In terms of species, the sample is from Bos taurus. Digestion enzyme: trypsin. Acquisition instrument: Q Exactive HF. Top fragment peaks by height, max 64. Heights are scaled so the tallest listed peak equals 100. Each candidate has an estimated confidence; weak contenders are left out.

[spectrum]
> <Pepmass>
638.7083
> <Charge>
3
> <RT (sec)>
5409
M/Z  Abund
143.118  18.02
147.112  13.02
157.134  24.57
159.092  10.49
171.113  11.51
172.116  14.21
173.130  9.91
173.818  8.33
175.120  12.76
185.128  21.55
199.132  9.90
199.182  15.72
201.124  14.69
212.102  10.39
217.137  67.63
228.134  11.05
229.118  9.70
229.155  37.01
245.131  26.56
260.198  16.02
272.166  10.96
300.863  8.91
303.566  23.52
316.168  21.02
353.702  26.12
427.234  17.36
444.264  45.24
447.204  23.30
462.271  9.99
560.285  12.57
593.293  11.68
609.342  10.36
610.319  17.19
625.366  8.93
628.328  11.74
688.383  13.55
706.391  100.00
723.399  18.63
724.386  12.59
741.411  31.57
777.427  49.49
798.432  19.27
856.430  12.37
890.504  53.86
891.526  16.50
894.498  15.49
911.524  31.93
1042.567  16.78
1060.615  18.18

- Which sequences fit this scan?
  IGLNETLLGIIAPFW[Oxidation]LK, probable, 90%

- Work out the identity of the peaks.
  147.11 y1, 260.20 y2, 462.27 y3, 609.34 y4, 706.39 y5, 353.70 y5++, 777.43 y6, 890.50 y7, 1060.62 y9, 171.11 b2, 628.33 b6, 741.41 b7, 911.52 b9, 610.32 b6-H2O, 723.40 b7-H2O, 724.39 b7-NH3, 894.50 b9-NH3, 143.12 a2, 157.13 IA-CO internal, 185.13 IA internal, 228.13 LN internal, 316.17 W[Oxidation]L internal, 447.20 PFW[Oxidation] internal, 560.29 PFW[Oxidation]L internal, 159.09 Imm-W

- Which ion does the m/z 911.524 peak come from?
  The peak at m/z 911.524 comes from b9, that is, the first 9 residues (IGLNETLLG), charge 1+.

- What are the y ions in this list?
  y1, y2, y3, y4, y5, y6, y7 and y9.